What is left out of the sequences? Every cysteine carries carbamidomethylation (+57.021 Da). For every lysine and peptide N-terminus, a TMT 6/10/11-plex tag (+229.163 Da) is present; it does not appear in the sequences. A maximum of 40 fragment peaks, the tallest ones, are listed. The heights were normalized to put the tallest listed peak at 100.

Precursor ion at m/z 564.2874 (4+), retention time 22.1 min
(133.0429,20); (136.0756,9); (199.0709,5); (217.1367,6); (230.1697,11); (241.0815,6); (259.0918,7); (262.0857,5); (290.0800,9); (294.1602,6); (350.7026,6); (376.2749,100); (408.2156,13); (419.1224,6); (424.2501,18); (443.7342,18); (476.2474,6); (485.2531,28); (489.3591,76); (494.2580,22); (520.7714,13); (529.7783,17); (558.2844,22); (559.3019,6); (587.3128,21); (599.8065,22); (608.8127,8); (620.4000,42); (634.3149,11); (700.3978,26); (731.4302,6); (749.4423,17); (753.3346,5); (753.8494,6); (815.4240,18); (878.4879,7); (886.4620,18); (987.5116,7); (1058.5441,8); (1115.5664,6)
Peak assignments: {"376.2749": "y1", "489.3591": "y2", "620.4000": "y3", "749.4423": "y4", "878.4879": "y5", "634.3149": "y9++", "424.2501": "b2", "587.3128": "b3", "294.1602": "b3++", "700.3978": "b4", "350.7026": "b4++", "815.4240": "b5", "408.2156": "b5++", "886.4620": "b6", "443.7342": "b6++", "987.5116": "b7", "494.2580": "b7++", "1058.5441": "b8", "529.7783": "b8++", "1115.5664": "b9", "558.2844": "b9++", "608.8127": "b10++", "731.4302": "y4-H2O", "485.2531": "b7-H2O++", "520.7714": "b8-H2O++", "599.8065": "b10-H2O++", "241.0815": "internal-EE-H2O", "259.0918": "internal-EE", "262.0857": "internal-TC", "290.0800": "internal-CE", "419.1224": "internal-CEE", "133.0429": "immonium C(cam)", "136.0756": "immonium Y", "230.1697": "cleaved tag"}
Candidates: {"GHYLN[Deamidated]ATAGTCEEMIK": "possible, 50%", "GHYLN[Deamidated]ATAGTCEEMLK": "possible, 50%"}
Mass alone cannot separate the I and L versions.
Measured neutral mass: 2253.120 Da

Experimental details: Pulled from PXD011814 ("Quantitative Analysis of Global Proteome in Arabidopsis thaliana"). The sample was taken from Arabidopsis thaliana. Conditions of this sample: material: seedling. Digested with trypsin. How were the spectra acquired? On Q Exactive, using HCD.